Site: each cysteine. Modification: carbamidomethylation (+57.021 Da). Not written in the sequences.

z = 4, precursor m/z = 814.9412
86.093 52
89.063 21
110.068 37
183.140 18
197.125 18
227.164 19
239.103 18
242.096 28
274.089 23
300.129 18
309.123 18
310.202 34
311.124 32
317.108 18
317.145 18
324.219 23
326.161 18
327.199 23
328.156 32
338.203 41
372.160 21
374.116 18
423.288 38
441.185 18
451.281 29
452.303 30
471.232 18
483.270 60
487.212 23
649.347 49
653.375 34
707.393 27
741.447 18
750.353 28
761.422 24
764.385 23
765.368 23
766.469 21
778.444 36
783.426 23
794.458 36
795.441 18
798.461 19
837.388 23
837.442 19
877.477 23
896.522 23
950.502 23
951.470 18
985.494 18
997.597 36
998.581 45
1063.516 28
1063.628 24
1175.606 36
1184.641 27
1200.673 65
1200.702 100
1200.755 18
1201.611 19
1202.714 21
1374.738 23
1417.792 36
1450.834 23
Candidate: [Gln->pyro-Glu]-QILIQQALGSNNPIVYAHLPIILDETSGKK, probability 0.90
PTMs: cyclisation to pyroglutamate on the N-terminus
Theoretical neutral mass: 3255.7867 Da
Share of listed intensity explained: 17%
Bond coverage: 8 of 29
Organism: Helicobacter pylori
Precursor neutral mass: 3255.736 Da
Residues the ladder does not order: Q1-L3, I4-A7, L8-Y16, H18-L19, P20-I22, E25-K30
Annotated peaks: 197.125 [a2], 338.203 [b3], 649.347 [y6], 761.422 [y14^2], 764.385 [y7], 778.444 [b7], 877.477 [y8], 1200.673 [y11], 1450.834 [y13]

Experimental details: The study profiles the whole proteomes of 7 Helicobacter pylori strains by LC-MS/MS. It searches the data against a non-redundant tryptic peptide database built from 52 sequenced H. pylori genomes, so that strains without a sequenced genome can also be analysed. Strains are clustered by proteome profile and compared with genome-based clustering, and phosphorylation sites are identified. Sample conditions: organism: Helicobacter pylori. Protease: trypsin.